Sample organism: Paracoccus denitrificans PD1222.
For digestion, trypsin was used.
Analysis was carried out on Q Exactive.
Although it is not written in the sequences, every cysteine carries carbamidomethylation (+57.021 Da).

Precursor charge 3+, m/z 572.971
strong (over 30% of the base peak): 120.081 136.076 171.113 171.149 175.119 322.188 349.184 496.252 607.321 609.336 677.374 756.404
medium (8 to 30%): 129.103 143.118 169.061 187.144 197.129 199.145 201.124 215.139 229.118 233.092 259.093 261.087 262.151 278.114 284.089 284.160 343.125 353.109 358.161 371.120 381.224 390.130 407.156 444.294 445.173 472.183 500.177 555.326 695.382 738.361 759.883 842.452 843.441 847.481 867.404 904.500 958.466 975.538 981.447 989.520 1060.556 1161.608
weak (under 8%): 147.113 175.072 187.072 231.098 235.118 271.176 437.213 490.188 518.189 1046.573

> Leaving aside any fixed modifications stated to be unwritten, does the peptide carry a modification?
No.

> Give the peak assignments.
147.113 -> y1 +K | 381.224 -> y3 +PH | 695.382 -> y6 +GKE | 842.452 -> y7 +F | 989.520 -> y8 +F | 1060.556 -> y9 +A | 1161.608 -> y10 +T | 759.883 -> y13(2+) +EEV | 199.145 -> b2 +VV | 129.103 -> y1-H2O | 677.374 -> y6-H2O | 171.149 -> a2 | 358.161 -> VEE internal | 120.081 -> immonium F

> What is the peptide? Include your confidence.
VVEEVTAFFGKEPHK (confidence 0.99)
Apparently also in the isolation window: EGDSFLFSSR/2 at m/z 572.77, with 175.119 -> y1 | 187.072 -> b2 | 262.151 -> y2 | 349.184 -> y3 | 496.252 -> y4 | 609.336 -> y5 | 756.404 -> y6 | 843.441 -> y7 | 958.466 -> y8